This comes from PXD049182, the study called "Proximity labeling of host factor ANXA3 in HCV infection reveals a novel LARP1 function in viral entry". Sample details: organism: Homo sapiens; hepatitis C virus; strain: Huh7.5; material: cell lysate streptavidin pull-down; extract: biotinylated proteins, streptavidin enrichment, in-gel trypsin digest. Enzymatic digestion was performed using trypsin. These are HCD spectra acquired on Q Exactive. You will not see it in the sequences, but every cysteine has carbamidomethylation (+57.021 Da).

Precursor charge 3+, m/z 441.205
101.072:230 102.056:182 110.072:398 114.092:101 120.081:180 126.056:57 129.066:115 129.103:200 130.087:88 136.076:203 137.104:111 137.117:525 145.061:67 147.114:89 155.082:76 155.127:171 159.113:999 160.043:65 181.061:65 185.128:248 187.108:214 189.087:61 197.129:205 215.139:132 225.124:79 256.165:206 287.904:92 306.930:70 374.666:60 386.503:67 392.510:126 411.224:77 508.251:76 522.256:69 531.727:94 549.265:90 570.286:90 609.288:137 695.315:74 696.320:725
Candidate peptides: {"ELQDAQEHDAR[Label:13C(6)15N(4)]": "40%"}
Peaks accounted for:
  101.072 imm(Q)
  102.056 a1
  110.072 imm(H)
  185.128 y1
  215.139 a2
  225.124 b2-H2O
  256.165 y2
  374.666 y6-NH3++
  508.251 y4
  531.727 y9-NH3++